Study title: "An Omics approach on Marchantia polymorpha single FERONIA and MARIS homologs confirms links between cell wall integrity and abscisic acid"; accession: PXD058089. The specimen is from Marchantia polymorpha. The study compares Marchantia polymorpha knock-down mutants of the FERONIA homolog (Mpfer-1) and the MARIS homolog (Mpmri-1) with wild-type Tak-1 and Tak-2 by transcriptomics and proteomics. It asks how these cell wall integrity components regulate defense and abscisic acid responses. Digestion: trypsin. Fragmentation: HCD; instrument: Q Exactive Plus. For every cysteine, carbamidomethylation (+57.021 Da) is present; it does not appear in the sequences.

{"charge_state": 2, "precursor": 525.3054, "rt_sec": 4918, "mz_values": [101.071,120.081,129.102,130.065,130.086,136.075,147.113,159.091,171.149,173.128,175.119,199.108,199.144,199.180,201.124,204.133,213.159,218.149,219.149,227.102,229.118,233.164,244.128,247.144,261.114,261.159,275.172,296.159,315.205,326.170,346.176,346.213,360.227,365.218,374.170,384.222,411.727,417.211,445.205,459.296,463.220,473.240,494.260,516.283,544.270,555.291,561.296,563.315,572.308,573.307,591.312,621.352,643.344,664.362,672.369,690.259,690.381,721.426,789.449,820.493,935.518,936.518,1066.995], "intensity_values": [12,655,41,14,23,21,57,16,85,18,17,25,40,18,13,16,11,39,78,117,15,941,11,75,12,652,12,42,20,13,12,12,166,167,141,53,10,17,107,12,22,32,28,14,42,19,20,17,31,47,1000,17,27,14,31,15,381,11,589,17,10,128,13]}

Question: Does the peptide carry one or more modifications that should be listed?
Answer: No, none to report.

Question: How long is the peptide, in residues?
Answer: The peptide is 9 residues long.

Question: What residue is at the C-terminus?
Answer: K, lysine.

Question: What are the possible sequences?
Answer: LFVVPEFAK
Certainty: very strong
Competing matches: none found

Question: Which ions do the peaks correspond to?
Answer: 120.081 = Imm-F, 129.102 = y(1)-H2O, 130.086 = y(1)-NH3, 147.113 = y(1), 171.149 = internal VV-CO, 199.108 = internal PE-CO, 199.144 = internal VV, 201.124 = y(2)-NH3, 218.149 = y(2), 219.149 = internal FV-CO, 227.102 = internal PE, 233.164 = a(2), 247.144 = internal FV, 261.159 = b(2), 296.159 = y(5)^2, 326.170 = internal VPE, 346.213 = internal FVV, 360.227 = b(3), 365.218 = y(3), 374.170 = internal PEF, 445.205 = internal PEFA, 459.296 = b(4), 473.240 = internal VPEF, 494.260 = y(4), 573.307 = y(5)-H2O, 591.312 = y(5), 672.369 = y(6)-H2O, 690.381 = y(6), 789.449 = y(7), 936.518 = y(8)

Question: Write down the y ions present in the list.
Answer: y1, y2, y3, y4, y5, y6, y7 and y8.

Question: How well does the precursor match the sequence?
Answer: Taking 525.3051 as the calculated m/z, the error equals +0.5 ppm.

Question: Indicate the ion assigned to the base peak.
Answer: m/z 591.312 = y(5); the last 5 residues (PEFAK), charge 1+.